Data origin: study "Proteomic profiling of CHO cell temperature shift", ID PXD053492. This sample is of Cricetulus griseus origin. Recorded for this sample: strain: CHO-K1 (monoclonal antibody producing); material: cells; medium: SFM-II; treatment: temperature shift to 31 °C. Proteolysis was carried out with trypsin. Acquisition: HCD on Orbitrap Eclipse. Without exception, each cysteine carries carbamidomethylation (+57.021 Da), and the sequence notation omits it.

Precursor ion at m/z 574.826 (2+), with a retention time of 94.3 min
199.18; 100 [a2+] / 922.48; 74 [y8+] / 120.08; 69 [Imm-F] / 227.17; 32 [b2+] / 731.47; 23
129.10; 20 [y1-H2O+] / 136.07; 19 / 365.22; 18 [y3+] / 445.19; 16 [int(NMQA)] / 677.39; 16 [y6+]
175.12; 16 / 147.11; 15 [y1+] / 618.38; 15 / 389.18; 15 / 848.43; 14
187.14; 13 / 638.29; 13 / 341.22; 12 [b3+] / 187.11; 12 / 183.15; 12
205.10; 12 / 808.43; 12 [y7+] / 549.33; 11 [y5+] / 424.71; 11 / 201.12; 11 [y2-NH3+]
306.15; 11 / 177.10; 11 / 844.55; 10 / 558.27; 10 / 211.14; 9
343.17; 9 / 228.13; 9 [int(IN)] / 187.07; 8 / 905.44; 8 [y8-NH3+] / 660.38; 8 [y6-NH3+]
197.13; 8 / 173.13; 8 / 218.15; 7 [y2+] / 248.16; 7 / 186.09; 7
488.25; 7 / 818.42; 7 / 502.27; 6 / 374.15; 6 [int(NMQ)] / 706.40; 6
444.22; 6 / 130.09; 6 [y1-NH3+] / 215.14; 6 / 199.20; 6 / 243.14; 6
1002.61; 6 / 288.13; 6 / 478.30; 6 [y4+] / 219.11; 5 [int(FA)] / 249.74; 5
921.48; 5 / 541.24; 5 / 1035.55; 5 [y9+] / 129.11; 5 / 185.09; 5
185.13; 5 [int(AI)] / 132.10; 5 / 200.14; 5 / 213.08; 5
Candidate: LINMQAIFAK
P(correct): 0.99
Not ruled out: -
Elemental formula: C53H89N13O13S | Calculated monoisotopic mass: 1147.6424 Da | Bond coverage: 9 of 9 | Protein: Deoxyhypusine synthase (Dhps, G3HCV7) | Residues: 265-274 | Measured neutral mass: 1147.637 Da | Residues the ladder does not order: none